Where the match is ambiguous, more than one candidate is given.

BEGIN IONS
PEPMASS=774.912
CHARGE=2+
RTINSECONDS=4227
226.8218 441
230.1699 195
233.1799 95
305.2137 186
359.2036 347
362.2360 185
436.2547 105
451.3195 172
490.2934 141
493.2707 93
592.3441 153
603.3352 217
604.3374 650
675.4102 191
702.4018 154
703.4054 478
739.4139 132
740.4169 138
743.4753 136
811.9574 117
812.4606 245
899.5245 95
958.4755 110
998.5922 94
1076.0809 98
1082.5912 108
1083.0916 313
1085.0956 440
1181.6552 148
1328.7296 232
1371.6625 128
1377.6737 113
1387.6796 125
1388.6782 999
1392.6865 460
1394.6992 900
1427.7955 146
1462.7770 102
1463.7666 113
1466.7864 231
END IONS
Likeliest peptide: (+304.21)-GMVFYTNLGSR
Conf.: fairly confident, 90%
Mods: a TMTpro tag on the N-terminus | Chemical formula: C63[13C]7H110N16[15N]2O19S | Calculated mass: 1547.8091 Da | Explained intensity: 8% | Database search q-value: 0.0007 | Measured neutral mass: 1547.809 Da | Order not fixed by the main ion series: Y5-R11
Peak labels: 305.2137: tag ion, 362.2360: b1, 493.2707: b2, 592.3441: b3, 739.4139: b4

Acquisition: For digestion, trypsin was used. Instrument for these spectra: Orbitrap Fusion Lumos.